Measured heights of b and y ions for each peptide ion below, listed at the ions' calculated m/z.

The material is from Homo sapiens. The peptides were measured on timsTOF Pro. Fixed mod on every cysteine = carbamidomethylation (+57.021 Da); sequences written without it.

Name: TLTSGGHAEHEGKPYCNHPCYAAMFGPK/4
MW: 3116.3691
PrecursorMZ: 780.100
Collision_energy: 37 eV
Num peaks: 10
560.755 64 b(11)++
571.262 74 y(10)++
579.296 32 y(5)
639.792 81 y(11)++
701.839 100 b(14)++
776.828 66 y(13)++
854.400 21 b(9)
906.886 98 y(15)++
1132.495 78 y(19)++
1402.671 63 b(14)

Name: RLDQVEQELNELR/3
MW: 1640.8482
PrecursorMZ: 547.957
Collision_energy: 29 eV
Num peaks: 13
306.677 46 b(5)++
385.219 57 b(3)
417.246 54 y(3)
513.278 100 b(4)
531.289 78 y(4)
612.346 33 b(5)
644.373 86 y(5)
741.389 58 b(6)
773.415 59 y(6)
869.448 54 b(7)
901.474 40 y(7)
998.490 11 b(8)
1030.516 32 y(8)

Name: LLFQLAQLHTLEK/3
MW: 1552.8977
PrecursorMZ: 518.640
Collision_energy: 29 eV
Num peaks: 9
227.175 56 b(2)
276.155 45 y(2)
502.302 36 b(4)
627.346 72 y(5)
664.372 88 y(11)++
740.430 77 y(6)
868.489 22 y(7)
939.526 54 y(8)
1052.610 100 y(9)

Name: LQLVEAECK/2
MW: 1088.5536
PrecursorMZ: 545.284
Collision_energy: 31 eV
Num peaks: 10
242.150 37 b(2)
307.143 40 y(2)
355.234 48 b(3)
436.186 38 y(3)
507.223 62 y(4)
636.266 92 y(5)
654.382 30 b(6)
735.334 4 y(6)
848.418 100 y(7)
976.477 42 y(8)

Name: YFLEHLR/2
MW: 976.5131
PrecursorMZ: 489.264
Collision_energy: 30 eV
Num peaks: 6
288.203 34 y(2)
311.139 51 b(2)
425.262 100 y(3)
554.305 37 y(4)
667.389 41 y(5)
814.457 47 y(6)

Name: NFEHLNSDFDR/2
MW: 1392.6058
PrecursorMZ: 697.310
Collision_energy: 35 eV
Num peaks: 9
391.161 40 b(3)
528.220 39 b(4)
552.241 41 y(4)
639.273 39 y(5)
641.304 30 b(5)
753.316 54 y(6)
866.400 100 y(7)
1003.459 20 y(8)
1132.502 44 y(9)

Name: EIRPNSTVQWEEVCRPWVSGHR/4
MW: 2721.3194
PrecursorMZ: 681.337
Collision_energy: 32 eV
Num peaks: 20
399.709 20 b(7)++
456.231 41 y(4)
555.300 19 y(5)
577.785 38 y(9)++
606.312 28 b(10)++
610.331 44 b(5)
627.320 100 y(10)++
670.833 39 b(11)++
691.841 40 y(11)++
697.363 38 b(6)
741.379 33 y(6)
756.362 58 y(12)++
798.410 71 b(7)
838.432 39 y(7)
849.402 74 y(13)++
897.479 35 b(8)
913.431 32 y(14)++
962.965 19 y(15)++
1025.537 72 b(9)
1211.617 21 b(10)

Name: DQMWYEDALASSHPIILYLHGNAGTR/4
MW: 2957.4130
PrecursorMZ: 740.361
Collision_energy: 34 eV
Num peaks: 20
244.093 100 b(2)
276.167 52 y(2)
356.678 71 y(7)++
413.220 44 y(8)++
518.268 63 y(5)
561.213 68 b(4)
575.290 83 y(6)
712.349 37 y(7)
712.904 61 y(13)++
724.276 65 b(5)
868.466 84 y(16)++
903.984 65 y(17)++
929.427 33 b(16)++
960.526 44 y(18)++
988.496 53 y(9)
996.045 64 y(19)++
1101.580 64 y(10)
1118.079 36 y(21)++
1199.611 34 y(22)++
1214.664 33 y(11)

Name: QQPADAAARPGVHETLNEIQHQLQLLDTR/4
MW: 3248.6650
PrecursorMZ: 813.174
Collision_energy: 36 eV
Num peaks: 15
257.124 79 b(2)
276.167 98 y(2)
562.315 75 y(9)++
617.362 36 y(5)
650.331 62 b(13)++
745.420 52 y(6)
753.353 56 b(8)
804.429 73 y(13)++
858.504 38 y(7)
860.971 55 y(14)++
909.454 100 b(9)
911.495 8 y(15)++
1044.545 65 y(17)++
1251.680 48 y(10)
1364.765 53 y(11)

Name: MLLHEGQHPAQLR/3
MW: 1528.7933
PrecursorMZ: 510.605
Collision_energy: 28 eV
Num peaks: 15
288.203 52 y(2)
292.679 83 y(5)++
416.262 45 y(3)
487.299 45 y(4)
518.270 40 y(9)++
584.352 100 y(5)
586.800 36 y(10)++
624.317 91 b(5)
643.342 66 y(11)++
681.339 43 b(6)
699.884 48 y(12)++
721.410 69 y(6)
809.397 30 b(7)
906.490 36 y(8)
946.456 39 b(8)

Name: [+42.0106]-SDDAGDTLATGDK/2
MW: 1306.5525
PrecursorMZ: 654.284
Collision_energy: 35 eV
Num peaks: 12
319.161 32 y(3)
360.104 80 b(3)
420.209 43 y(4)
431.141 48 b(4)
488.162 61 b(5)
491.246 68 y(5)
604.330 36 y(6)
705.378 36 y(7)
820.405 17 y(8)
877.426 100 y(9)
948.463 37 y(10)
1063.490 48 y(11)

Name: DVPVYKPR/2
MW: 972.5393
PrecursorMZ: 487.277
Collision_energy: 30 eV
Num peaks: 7
272.172 26 y(2)
312.155 45 b(3)
400.267 32 y(3)
563.330 100 y(4)
662.398 45 y(5)
759.451 65 y(6)
799.435 19 b(7)

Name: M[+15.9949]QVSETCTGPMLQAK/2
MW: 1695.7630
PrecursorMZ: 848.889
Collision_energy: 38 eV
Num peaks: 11
375.170 83 b(3)
462.202 92 b(4)
591.244 92 b(5)
687.386 65 y(6)
692.292 86 b(6)
744.407 55 y(7)
845.455 88 y(8)
852.323 36 b(7)
1106.533 46 y(10)
1322.608 39 y(12)
1421.676 100 y(13)